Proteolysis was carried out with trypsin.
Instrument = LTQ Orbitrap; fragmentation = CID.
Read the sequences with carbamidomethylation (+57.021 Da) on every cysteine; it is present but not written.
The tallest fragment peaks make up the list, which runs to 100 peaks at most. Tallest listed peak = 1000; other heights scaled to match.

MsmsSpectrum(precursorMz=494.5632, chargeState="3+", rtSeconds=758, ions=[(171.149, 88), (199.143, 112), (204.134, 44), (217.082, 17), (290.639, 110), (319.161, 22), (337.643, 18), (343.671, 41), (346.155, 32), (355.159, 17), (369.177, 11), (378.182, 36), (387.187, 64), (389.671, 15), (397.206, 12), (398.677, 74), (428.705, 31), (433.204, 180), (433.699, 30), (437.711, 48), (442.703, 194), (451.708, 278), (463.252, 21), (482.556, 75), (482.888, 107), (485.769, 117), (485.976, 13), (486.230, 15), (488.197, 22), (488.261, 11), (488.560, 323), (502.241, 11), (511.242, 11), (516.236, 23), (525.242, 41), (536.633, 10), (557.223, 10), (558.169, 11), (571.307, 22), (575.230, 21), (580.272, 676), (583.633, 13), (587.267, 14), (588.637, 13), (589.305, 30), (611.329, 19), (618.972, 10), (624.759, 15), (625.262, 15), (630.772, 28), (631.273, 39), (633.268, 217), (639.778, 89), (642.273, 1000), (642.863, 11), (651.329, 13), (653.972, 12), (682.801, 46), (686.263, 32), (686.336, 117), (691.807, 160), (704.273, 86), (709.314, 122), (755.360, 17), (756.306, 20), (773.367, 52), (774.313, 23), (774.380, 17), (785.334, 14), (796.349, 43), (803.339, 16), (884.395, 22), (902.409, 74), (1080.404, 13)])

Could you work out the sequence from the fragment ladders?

At charge 3+, a precursor m/z of 494.5632 gives a neutral mass of 1480.668 Da.

For the y series, read from the C-terminus and start from water plus a proton (19.018):
y2 204.134: +185.116 = a mass that would fit G + K
y3 319.161: +115.027 = D
y4 433.204: +114.043 = N
y5 580.272: +147.068 = F
y6 709.314: +129.042 = E
y7 796.349: +87.035 = S
End of the y ladder to MH+: 685.33 = a gap, not read here

b ladder, read from the N-terminal end, beginning with a proton (1.007):
b2 199.143: +198.136 = a mass that would fit V + V
b? 571.307: +372.164 = a mass that would fit W + W
b? 686.336: +115.029 = D
b? 773.367: +87.031 = S
b? 902.409: +129.042 = E

Combined: [gap 198.136][gap 372.164]DSEFND[gap 185.116]. These steps give only the mass of each gap.

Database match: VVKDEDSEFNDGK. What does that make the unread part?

The gap of 198.136 is VV, calculated 198.137.
The gap of 372.164 is KDE, calculated 372.164.
The gap of 185.116 is GK, calculated 185.116.
Whole peptide: calculated 1480.668 Da, measured 1480.668.

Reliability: confident, 99%
Explained peaks: 171.149 -> a2 | 199.143 -> b2 | 204.134 -> y2 | 217.082 -> SE internal | 290.639 -> y5²⁺ | 319.161 -> y3 | 343.671 -> b6²⁺ | 346.155 -> y6-H2O²⁺ | 355.159 -> y6²⁺ | 378.182 -> b7-H2O²⁺ | 387.187 -> b7²⁺ | 389.671 -> y7-H2O²⁺ | 398.677 -> y7²⁺ | 433.204 -> y4 | 442.703 -> b8-H2O²⁺ | 451.708 -> b8²⁺ | 488.197 -> KDED internal | 488.560 -> parent-H2O³⁺ | 516.236 -> b9-H2O²⁺ | 525.242 -> b9²⁺ | 571.307 -> b5 | 580.272 -> y5 | 630.772 -> b11-H2O²⁺ | 631.273 -> b11-H2O²⁺ iso1 | 633.268 -> y11-H2O²⁺ | 639.778 -> b11²⁺ | 642.273 -> y11²⁺ | 682.801 -> y12-H2O²⁺ | 686.336 -> b6 | 691.807 -> y12²⁺ | 709.314 -> y6 | 755.360 -> b7-H2O | 773.367 -> b7 | 796.349 -> y7 | 884.395 -> b8-H2O | 902.409 -> b8